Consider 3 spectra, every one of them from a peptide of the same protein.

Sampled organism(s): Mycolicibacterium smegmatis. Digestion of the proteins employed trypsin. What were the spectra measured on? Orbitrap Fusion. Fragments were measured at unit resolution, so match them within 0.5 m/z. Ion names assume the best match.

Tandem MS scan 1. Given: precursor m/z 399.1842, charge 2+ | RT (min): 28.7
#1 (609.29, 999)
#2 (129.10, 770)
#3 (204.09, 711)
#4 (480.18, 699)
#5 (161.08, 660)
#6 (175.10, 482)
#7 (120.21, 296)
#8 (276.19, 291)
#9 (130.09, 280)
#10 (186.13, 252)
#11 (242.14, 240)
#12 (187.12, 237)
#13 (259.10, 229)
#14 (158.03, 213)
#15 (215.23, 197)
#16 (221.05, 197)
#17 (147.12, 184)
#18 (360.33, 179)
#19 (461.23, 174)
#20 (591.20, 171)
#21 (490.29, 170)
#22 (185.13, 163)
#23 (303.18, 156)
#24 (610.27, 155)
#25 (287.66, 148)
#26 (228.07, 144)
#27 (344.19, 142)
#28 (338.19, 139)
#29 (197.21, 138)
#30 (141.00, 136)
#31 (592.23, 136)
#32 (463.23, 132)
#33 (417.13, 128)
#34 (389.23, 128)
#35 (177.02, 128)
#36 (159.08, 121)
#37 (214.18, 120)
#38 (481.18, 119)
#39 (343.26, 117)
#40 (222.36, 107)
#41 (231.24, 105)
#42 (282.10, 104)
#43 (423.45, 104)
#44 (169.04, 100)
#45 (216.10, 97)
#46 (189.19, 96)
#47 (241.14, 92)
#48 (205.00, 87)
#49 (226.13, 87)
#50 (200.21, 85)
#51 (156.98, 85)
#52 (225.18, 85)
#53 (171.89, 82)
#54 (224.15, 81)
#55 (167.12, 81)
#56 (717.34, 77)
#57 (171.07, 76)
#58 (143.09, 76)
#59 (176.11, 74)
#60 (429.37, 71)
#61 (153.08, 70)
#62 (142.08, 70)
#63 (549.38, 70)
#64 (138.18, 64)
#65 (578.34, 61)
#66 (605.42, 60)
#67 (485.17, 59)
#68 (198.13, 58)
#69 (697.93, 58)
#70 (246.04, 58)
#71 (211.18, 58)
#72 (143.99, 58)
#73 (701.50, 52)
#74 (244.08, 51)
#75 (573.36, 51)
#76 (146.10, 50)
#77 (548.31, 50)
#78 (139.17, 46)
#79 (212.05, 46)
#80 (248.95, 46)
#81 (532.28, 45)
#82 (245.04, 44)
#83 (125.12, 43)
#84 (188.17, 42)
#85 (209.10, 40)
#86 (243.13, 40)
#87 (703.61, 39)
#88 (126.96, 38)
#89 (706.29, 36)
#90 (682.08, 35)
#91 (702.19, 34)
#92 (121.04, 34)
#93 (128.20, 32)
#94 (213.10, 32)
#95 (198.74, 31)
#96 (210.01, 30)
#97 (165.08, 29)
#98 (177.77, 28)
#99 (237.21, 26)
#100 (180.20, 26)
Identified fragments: 120.21 [immonium F], 161.08 [a2], 171.07 [b2-H2O], 175.10 [y1], 189.19 [b2], 259.10 [y2-NH3], 276.19 [y2], 480.18 [y4], 481.18 [y4 isotope], 609.29 [y5], 610.27 [y5 isotope]
Candidates, best first:
* GMEGFTR, probability 0.95

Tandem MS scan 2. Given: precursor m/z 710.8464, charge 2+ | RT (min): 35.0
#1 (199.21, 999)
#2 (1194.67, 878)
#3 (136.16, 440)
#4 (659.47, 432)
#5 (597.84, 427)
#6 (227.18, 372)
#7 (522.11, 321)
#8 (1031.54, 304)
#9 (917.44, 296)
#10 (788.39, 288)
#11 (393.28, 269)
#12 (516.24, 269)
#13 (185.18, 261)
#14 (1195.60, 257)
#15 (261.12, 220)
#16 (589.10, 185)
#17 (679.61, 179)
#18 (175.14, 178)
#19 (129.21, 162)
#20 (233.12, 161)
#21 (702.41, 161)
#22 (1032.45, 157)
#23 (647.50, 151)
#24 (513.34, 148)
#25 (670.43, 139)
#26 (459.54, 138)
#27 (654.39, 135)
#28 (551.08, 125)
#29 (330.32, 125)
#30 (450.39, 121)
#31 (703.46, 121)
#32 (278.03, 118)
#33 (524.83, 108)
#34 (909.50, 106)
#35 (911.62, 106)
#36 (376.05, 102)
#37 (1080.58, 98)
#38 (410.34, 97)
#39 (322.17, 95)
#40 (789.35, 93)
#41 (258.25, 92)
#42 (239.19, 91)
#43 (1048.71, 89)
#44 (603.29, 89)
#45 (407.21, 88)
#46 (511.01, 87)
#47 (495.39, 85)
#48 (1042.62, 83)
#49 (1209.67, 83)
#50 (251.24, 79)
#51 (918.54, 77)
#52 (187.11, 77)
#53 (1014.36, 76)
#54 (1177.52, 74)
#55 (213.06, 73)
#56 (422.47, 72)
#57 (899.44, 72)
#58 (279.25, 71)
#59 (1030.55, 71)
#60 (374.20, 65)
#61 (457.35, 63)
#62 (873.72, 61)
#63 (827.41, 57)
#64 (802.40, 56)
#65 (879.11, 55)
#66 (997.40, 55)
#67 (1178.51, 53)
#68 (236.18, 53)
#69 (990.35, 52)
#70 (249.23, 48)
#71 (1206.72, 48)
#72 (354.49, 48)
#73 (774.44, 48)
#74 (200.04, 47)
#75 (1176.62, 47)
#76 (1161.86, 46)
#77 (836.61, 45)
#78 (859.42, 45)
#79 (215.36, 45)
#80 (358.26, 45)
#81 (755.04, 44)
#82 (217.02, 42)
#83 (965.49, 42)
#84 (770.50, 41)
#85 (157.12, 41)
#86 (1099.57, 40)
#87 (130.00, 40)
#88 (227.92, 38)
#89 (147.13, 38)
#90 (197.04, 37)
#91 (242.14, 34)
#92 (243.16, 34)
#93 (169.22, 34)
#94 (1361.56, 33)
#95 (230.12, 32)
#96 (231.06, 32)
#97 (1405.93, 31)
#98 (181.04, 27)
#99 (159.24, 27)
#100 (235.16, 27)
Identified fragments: 136.16 [immonium Y], 157.12 [y1-H2O], 175.14 [y1], 199.21 [a2], 227.18 [b2], 322.17 [y2], 330.32 [y5++], 393.28 [y3], 450.39 [b7++ or y7-H2O++], 516.24 [y8++], 522.11 [y4], 597.84 [y9++], 654.39 [y10++], 659.47 [y5], 788.39 [y6], 789.35 [y6 isotope], 917.44 [y7], 918.54 [y7 isotope], 1014.36 [y8-NH3], 1031.54 [y8], 1032.45 [y8 isotope], 1099.57 [b9], 1176.62 [y9-H2O], 1177.52 [y9-NH3], 1178.51 [y9-NH3 isotope], 1194.67 [y9], 1195.60 [y9 isotope]
Candidates, best first:
* LIYNEEHEAFR, probability 0.99

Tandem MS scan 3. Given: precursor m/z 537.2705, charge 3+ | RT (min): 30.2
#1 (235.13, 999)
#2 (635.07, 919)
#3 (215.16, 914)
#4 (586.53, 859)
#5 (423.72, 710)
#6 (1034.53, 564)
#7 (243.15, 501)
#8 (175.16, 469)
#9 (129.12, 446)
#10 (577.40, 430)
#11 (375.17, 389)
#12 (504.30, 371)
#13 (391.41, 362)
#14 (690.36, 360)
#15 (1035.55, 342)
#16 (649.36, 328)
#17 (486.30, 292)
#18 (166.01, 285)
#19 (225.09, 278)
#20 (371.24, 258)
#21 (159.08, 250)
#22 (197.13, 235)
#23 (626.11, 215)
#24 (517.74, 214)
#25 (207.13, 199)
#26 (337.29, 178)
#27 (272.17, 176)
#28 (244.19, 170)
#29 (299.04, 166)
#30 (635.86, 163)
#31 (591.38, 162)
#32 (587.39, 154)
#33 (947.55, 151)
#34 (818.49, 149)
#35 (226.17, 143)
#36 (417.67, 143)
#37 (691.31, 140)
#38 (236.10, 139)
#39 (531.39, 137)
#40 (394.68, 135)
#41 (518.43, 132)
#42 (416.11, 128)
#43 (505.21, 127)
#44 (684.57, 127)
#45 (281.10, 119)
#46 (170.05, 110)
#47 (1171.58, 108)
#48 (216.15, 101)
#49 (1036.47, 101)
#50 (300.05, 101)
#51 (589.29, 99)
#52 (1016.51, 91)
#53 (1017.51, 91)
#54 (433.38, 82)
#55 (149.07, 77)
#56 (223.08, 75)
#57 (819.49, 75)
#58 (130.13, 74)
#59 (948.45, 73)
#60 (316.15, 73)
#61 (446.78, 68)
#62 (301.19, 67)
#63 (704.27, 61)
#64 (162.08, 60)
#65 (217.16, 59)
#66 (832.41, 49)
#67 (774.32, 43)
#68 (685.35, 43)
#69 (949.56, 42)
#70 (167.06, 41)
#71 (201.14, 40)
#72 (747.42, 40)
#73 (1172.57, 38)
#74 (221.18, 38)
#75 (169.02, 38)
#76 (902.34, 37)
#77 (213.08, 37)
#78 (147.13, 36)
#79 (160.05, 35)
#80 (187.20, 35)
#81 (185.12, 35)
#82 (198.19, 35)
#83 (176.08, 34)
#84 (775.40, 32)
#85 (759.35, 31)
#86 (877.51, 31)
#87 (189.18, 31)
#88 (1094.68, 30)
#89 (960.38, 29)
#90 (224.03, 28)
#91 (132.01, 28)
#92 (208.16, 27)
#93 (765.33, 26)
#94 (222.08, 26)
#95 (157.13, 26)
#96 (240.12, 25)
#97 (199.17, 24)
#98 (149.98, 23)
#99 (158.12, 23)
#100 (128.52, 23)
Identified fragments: 157.13 [y1-H2O], 159.08 [immonium W], 175.16 [y1], 215.16 [a2], 243.15 [b2], 375.17 [y3], 391.41 [y9+++], 423.72 [y10+++], 486.30 [y4-H2O], 504.30 [y4], 505.21 [y4 isotope], 517.74 [y8++], 531.39 [parent-H2O+++], 586.53 [y9++], 635.07 [y10++], 684.57 [y11++], 690.36 [y5], 691.31 [y5 isotope], 818.49 [y6], 819.49 [y6 isotope], 947.55 [y7], 948.45 [y7 isotope], 1016.51 [y8-H2O], 1017.51 [y8-NH3], 1034.53 [y8], 1035.55 [y8 isotope], 1171.58 [y9], 1172.57 [y9 isotope]
Candidates, best first:
* ELVPHSEKWEAER, probability 0.99

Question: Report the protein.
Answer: Acyl-[acyl-carrier-protein] dehydrogenase MbtN (MSMEI_5062, I7GDP0).

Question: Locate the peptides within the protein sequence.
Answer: LIYNEEHEAFR (4-14), ELVPHSEKWEAER (24-36), GMEGFTR (190-196).

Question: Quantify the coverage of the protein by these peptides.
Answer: The peptides include 31 of the 380 residues of the protein (8%).